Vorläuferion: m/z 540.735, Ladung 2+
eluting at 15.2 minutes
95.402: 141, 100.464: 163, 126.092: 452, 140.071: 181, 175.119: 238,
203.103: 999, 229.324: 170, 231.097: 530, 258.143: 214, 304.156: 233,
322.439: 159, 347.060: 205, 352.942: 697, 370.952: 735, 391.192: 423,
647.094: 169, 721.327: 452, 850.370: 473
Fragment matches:
| m/z | ion |
|---|---|
| 175.119 | y1 +R |
| 391.192 | y3 +SE |
| 721.327 | y6 +GC(cam)L |
| 850.370 | y7 +E |
| 231.097 | b2 +TE |
| 203.103 | a2 |
Top hit: TEEGC(cam)LSER (near certain)
Chemical formula: C41H69N13O19S
Bonds covered: 4 of 8
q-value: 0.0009
Organism: Homo sapiens
Specificity: one end was not made by the enzyme
Residues the ladder does not order: T1-E2, G4-L6, S7-E8

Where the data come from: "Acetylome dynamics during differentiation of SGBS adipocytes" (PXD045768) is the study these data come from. The biological source of the sample is Homo sapiens. Experimental condition: strain: SGBS; material: differentiating adipocytes (cells); treatment: adipogenic differentiation; extract: acetyl-lysine immunoaffinity enriched peptides. The sample was digested using trypsin. Mass spectrometer: Q Exactive HF.